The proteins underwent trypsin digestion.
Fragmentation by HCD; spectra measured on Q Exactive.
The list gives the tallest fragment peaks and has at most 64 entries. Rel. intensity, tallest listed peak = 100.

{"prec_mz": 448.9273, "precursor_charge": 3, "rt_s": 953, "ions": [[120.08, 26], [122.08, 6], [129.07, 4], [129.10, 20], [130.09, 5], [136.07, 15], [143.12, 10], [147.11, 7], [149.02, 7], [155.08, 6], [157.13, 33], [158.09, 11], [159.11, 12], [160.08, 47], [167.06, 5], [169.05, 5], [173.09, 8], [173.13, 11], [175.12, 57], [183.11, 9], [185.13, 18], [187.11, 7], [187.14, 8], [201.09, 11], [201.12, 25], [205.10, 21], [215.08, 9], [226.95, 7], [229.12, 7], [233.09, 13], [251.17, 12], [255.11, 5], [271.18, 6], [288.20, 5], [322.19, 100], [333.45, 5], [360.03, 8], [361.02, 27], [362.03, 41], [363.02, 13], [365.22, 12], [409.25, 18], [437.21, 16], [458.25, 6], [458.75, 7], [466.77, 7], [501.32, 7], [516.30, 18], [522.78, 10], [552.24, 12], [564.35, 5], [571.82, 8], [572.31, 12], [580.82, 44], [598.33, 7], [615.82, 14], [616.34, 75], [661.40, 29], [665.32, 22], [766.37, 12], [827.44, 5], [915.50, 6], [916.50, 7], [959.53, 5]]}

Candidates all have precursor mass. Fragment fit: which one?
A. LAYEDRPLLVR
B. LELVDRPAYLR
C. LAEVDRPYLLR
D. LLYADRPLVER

C (LAEVDRPYLLR). Matches (b and y ions) = 4 for A, 3 for B, 10 for C and 3 for D.

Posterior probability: 99%
Assignments:
616.34: y10 2+
175.12: y1
580.82: y9 2+
157.13: a2
661.40: y5
185.13: b2
409.25: y6 2+
516.30: y8 2+
136.07: imm Y
572.31: y9-NH3 2+
158.09: y1-NH3
571.82: y9-H2O 2+
458.75: y7-NH3 2+ iso1
466.77: y7 2+
916.50: y7-NH3 iso1
458.25: y7-NH3 2+
915.50: y7-NH3
271.18: y2-NH3
288.20: y2
564.35: y4